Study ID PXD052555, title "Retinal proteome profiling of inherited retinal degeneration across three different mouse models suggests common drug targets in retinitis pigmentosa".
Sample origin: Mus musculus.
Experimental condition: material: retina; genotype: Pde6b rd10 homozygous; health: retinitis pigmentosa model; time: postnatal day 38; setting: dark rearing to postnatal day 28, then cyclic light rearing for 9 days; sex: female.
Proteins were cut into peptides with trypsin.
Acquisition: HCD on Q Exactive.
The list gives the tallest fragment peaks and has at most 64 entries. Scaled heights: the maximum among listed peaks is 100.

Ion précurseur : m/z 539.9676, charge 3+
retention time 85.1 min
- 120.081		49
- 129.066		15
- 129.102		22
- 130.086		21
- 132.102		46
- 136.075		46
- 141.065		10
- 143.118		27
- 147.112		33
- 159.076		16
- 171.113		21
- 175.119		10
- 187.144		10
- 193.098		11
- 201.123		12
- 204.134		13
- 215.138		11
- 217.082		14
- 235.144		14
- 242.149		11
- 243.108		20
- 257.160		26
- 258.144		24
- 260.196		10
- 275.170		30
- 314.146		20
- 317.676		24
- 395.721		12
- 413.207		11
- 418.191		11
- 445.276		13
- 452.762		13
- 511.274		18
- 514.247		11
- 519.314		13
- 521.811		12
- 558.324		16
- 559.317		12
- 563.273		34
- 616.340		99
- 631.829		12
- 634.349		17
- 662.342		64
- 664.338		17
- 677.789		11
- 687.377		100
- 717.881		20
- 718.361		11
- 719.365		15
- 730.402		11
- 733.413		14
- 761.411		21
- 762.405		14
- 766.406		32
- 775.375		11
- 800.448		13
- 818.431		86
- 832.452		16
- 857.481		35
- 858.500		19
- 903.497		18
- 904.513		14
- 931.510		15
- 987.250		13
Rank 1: GRWYVVGLAGNAVQK
Reliability: firm, 99%
PTMs: none
Matched intensity: 57%
Bonds covered: 10 of 14
Peak annotations: int. AG = 129.066; y1-H2O = 129.102; y1-NH3 = 130.086; immonium Y = 136.075; int. GL-CO = 143.118; y1 = 147.112; int. GL = 171.113; int. GLA = 242.149; int. AGN = 243.108; y2-H2O = 257.160; y2-NH3 = 258.144; y2 = 275.170; int. AGNA = 314.146; y4 = 445.276; y5 = 559.317; b4 = 563.273; y6 = 616.340; a5 = 634.349; b5 = 662.342; y7 = 687.377; a6 = 733.413; b6 = 761.411; b7 = 818.431; y9 = 857.481; b8 = 931.510